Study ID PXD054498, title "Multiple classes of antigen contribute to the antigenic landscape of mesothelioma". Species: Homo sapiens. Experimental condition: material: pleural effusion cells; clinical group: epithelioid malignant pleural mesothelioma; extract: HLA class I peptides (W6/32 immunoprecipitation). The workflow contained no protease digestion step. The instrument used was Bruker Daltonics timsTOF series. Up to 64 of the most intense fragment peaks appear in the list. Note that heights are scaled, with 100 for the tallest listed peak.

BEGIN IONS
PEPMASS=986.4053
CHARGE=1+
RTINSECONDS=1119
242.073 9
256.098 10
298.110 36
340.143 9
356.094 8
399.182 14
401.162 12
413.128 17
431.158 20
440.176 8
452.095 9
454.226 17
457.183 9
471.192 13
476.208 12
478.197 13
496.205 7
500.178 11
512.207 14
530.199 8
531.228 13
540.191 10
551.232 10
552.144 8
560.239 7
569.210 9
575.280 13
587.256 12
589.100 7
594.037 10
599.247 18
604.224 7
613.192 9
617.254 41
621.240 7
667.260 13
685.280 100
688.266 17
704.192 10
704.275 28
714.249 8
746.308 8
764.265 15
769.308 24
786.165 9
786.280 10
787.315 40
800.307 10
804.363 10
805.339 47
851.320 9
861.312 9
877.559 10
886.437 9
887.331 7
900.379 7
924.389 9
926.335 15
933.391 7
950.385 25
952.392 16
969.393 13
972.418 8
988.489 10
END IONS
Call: VSDPMSSTY
Certainty: 99%
Modifications: none
Molecular formula: C41H63N9O17S
Matched intensity: 40%
Backbone bonds with an ion: 8 of 8
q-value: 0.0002
Source protein: Calpastatin (CAST, P20810)
Location: 182-190
Taxon: Homo sapiens
Interpreted peaks: 457.183: y4 | 685.280: y6 | 800.307: y7 | 887.331: y8 | 399.182: b4 | 617.254: b6 | 704.275: b7 | 805.339: b8 | 667.260: y6-18 | 512.207: b5-18 | 599.247: b6-18 | 787.315: b8-18 | 969.393: parent-17 | 431.158: internal SDPM